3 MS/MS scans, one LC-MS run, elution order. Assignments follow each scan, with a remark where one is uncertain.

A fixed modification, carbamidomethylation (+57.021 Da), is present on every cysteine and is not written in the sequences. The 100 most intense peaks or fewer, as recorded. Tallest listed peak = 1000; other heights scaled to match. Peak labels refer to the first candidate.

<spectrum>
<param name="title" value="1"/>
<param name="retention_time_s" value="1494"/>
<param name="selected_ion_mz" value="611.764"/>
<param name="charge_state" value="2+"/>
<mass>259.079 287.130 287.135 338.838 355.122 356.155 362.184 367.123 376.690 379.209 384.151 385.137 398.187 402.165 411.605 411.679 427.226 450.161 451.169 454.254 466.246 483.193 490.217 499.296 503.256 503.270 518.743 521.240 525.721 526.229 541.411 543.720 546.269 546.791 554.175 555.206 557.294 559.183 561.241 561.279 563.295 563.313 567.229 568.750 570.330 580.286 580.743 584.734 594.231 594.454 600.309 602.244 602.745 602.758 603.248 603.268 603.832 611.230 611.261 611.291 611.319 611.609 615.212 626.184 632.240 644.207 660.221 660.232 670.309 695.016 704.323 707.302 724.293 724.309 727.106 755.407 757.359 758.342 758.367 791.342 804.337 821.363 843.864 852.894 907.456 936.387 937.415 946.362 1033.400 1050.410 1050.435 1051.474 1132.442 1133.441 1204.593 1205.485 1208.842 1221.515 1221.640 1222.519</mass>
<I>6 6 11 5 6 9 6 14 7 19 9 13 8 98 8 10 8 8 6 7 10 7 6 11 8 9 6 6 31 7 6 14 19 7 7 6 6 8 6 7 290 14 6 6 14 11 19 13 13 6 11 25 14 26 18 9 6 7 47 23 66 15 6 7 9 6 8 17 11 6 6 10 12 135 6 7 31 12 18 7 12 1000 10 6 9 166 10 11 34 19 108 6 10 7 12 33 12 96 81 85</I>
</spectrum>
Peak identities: none
Match: unknown
Neutral mass: 1221.513 Da

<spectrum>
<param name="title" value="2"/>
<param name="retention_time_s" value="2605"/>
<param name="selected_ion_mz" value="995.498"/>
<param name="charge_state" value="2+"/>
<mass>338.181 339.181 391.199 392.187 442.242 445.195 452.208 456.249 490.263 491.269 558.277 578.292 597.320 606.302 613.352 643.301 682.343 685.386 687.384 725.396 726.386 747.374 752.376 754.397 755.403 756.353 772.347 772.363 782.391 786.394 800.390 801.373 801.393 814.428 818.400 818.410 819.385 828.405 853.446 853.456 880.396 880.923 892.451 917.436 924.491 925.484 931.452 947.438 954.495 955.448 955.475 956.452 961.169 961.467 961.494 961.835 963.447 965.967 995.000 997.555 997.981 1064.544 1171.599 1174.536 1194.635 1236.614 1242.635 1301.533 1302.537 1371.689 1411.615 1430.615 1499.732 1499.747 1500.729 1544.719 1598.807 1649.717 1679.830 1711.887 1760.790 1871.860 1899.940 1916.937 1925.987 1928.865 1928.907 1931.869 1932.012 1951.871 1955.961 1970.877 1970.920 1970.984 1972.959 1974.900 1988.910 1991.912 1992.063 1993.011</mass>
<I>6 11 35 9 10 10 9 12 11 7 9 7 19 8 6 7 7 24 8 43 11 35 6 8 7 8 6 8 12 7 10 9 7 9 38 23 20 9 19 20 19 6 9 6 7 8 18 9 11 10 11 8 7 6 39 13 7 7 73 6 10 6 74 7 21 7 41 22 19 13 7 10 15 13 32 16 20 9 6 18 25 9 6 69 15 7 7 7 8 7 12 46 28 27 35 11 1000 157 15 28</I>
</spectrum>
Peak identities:
1171.599 y10
995.000 precursor^2
1242.635 y11
818.400 b7
391.199 b3
747.374 b6
685.386 y6
1598.807 y14
1711.887 y15
1499.747 y13
1371.689 y12
490.263 b4
800.390 b7-H2O
801.373 b7-NH3
814.428 y7
491.269 b4 iso1
801.393 b7-H2O iso1
961.467 y8
Match: NYIVQEAPIM(+15.99)EPELQAK isolated at M+1
Estimated confidence: 90%
Modified residues: oxidation on M10
Elemental formula: C88H141N21O29S
Cleavages seen: 9 of 16
Neutral mass: 1988.981 Da (M+1 peak)

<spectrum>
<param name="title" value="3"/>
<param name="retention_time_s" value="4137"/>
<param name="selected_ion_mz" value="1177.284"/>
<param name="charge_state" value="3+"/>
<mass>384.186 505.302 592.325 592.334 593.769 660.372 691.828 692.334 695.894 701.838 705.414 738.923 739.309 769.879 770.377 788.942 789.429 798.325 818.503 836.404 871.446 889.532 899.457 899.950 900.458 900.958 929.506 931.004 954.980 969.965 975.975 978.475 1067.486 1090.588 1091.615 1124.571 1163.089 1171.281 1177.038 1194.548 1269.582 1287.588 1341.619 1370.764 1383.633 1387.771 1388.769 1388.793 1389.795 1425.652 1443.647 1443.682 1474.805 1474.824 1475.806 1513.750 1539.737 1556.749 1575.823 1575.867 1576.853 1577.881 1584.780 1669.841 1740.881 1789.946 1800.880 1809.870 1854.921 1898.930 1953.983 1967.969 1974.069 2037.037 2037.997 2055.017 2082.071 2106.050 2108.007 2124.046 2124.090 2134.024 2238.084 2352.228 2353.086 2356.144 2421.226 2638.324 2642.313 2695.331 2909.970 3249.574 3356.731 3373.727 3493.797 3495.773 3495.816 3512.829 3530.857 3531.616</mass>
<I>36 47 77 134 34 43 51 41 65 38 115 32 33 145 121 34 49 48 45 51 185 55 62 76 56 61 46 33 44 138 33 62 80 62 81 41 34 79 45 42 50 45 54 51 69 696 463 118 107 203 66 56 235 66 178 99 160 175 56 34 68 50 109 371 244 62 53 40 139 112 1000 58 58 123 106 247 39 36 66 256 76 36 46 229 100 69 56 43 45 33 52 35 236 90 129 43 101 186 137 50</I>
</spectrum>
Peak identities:
1387.771 y14
1388.769 y14 iso1
1669.841 b15
1740.881 b16
3356.731 y32-NH3
1474.805 y15
1425.652 b13-H2O
1475.806 y15 iso1
1556.749 b14
1539.737 b14-NH3
592.334 y6
705.414 y7
2037.997 b19-H2O
3373.727 y32
1067.486 b10
1171.281 precursor-H2O^3
1090.588 y11
1789.946 y18
1974.069 y20
1443.682 b13
889.532 y9
1370.764 y14-NH3
505.302 y5
818.503 y8
1575.867 y16
931.004 y19^2
2695.331 b26-NH3
739.309 b7
Match: GVPPCNNSQLQFTLLAN(+0.98)VTSPTVNSAILSATSVK
Estimated confidence: 65%
Other candidates: GVPPCNNSQLQFTLLANVTSPTVNSAILSATSVK isolated at M+1 [15%]
Neutral mass: 3528.830 Da

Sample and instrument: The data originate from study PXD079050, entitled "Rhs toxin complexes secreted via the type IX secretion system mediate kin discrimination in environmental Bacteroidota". Sampled organism(s): Chryseobacterium nematophagum. Conditions of this sample: material: culture supernatant (secreted proteins); genotype: wild type; time: overnight culture; extract: TCA precipitation. Proteolytic enzyme: trypsin. These spectra were measured on timsTOF HT.